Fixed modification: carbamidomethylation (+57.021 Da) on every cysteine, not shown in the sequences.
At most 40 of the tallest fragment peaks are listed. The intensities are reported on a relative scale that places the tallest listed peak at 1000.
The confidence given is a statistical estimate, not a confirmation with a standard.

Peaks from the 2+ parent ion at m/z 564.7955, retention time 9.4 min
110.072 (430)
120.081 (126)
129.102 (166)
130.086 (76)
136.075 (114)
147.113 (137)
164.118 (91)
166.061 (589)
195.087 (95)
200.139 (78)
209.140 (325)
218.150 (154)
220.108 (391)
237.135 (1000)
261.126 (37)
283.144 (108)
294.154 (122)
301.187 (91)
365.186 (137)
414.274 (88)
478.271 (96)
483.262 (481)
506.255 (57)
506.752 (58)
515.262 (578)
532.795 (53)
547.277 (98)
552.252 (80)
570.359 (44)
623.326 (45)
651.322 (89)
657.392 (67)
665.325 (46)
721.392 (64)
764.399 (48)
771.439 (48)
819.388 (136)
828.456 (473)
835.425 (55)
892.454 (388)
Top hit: VHGNSGVLM(ox)AK
Reliability: very strong
Alternatives: none found
Modified residues: oxidation on M9; Chemical formula: C47H81N15O15S; Intensity explained: 76%; Bond coverage: 9 of 10; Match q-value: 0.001; Protein's organism: Anncaliia algerae; Precursor neutral mass: 1127.576 Da
Peak labels: 147.113 is y1 | 218.150 is y2 | 365.186 is y3 | 478.271 is y4 | 721.392 is y7 | 892.454 is y9 | 515.262 is y10++ | 237.135 is b2 | 294.154 is b3 | 552.252 is b6 | 651.322 is b7 | 764.399 is b8 | 129.102 is y1-H2O | 130.086 is y1-NH3 | 200.139 is y2-H2O | 301.187 is y3-CH4SO | 414.274 is y4-CH4SO | 570.359 is y6-CH4SO | 657.392 is y7-CH4SO | 771.439 is y8-CH4SO | 828.456 is y9-CH4SO | 483.262 is y10-CH4SO++ | 506.255 is y10-H2O++ | 506.752 is y10-NH3++ | 209.140 is a2 | 623.326 is a7 | 532.795 is precursor-CH4SO++ | 195.087 is internal-HG | 261.126 is internal-LM(ox) | 110.072 is immonium H

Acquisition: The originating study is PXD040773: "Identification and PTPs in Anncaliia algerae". Material from Anncaliia algerae was analysed. Sample conditions: material: purified polar tubes from germinated spores; extract: 2.5% SDS extract. Protease used: trypsin. Fragment spectra were generated by HCD and measured on Q Exactive HF.